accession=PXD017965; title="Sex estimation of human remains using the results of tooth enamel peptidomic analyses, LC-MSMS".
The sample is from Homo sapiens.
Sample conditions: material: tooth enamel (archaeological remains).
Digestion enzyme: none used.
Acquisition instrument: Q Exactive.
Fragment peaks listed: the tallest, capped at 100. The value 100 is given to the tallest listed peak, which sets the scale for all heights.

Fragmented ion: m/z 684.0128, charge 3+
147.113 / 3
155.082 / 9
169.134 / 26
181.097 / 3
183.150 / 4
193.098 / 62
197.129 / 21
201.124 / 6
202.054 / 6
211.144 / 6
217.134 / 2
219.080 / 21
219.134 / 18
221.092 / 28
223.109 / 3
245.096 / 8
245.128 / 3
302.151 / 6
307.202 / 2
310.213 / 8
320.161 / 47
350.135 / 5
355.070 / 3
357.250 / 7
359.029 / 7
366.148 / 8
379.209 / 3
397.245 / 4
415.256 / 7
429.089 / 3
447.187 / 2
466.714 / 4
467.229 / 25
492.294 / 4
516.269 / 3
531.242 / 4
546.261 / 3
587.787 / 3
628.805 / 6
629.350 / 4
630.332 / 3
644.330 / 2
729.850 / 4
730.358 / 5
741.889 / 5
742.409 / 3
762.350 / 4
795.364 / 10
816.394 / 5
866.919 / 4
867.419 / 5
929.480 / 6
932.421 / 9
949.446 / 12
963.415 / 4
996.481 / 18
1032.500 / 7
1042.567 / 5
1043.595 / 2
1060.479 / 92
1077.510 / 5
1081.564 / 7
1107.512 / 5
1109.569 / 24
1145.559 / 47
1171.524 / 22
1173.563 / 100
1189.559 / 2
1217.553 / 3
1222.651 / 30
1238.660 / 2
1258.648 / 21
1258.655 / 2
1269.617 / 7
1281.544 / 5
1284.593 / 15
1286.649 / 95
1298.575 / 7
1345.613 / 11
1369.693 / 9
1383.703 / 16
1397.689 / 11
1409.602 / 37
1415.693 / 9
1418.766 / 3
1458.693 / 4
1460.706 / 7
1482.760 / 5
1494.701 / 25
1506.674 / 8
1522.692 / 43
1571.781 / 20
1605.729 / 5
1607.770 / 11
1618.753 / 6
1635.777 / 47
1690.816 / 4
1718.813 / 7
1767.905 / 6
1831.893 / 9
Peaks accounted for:
y2 +LS: 219.134
y4 +PV: 415.256
y9: 1043.595
b2 +GY: 221.092
b3 +E: 350.135
b4 +P: 447.187
b11: 1281.544
b12 +Q: 1409.602
b13 +I: 1522.692
b14 +I: 1635.777
b15++ +P: 866.919
b16 +V: 1831.893
y2-H2O: 201.124
y4-H2O: 397.245
b11-CH4SO: 1217.553
b12-CH4SO: 1345.613
b13-CH4SO: 1458.693
b14-CH4SO: 1571.781
b14-NH3: 1618.753
b16-CH4SO: 1767.905
a2: 193.098
a13: 1494.701
internal IPV: 310.213
internal HQI: 379.209
internal HQII: 492.294
internal LHHQ: 516.269
b15++ isotope: 867.419
Top hit: GYEPM(ox)GGWLHHQIIPVLS
Certainty: 98%
Could also be: none found
Modified residues: oxidation on M5; Matched intensity: 29%; Bonds covered: 10 of 17; From protein: Amelogenin, X isoform (AMELX, Q99217); Taxon: Homo sapiens; Precursor neutral mass: 2049.017 Da